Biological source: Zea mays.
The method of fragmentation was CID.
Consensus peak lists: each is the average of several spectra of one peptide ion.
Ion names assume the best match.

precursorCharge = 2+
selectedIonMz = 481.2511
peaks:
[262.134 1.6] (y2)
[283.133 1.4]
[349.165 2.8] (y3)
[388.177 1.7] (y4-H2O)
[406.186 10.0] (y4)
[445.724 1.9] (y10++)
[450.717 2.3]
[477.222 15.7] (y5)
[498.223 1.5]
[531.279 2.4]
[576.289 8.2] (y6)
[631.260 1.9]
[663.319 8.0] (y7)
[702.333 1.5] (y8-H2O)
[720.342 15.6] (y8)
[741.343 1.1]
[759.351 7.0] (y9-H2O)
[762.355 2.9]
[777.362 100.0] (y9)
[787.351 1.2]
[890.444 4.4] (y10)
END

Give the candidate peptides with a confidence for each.
ALGGSVAGSDK
Certainty: 0.99
Also possible: nothing close

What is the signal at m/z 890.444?
Peak at m/z 890.444, assigned y10: the last 10 residues (LGGSVAGSDK), charge 1+.

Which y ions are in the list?
y2, y3, y4, y5, y6, y7, y8, y9 and y10.